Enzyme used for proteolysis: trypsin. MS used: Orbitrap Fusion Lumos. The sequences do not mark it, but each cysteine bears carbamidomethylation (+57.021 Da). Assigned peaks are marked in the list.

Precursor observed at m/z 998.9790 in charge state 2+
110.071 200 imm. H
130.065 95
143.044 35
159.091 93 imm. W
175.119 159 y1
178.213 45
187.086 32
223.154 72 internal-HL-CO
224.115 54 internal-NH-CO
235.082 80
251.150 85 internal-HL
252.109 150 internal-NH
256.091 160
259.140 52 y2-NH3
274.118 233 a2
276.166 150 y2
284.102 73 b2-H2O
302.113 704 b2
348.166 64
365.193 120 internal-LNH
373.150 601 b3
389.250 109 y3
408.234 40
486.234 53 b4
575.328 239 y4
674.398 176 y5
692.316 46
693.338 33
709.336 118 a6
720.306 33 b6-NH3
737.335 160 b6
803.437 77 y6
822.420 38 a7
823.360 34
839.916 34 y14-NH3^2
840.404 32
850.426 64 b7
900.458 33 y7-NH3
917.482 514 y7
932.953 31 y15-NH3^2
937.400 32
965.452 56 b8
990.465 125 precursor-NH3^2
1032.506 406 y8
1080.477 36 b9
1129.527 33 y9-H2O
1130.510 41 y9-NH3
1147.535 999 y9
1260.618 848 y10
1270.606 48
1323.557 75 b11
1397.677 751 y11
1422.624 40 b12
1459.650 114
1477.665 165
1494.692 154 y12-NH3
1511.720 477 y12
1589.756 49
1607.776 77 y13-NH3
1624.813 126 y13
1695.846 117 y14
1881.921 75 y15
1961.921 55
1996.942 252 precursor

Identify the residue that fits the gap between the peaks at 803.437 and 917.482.
Observed 114.045, residue mass 114.043, matched to asparagine (N).

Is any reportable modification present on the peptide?
No modifications to list.

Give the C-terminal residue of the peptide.
That is arginine (R).

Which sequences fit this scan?
DWALNHLDDNEVWITR
Chance of being right: 99%
Alternative assignments: -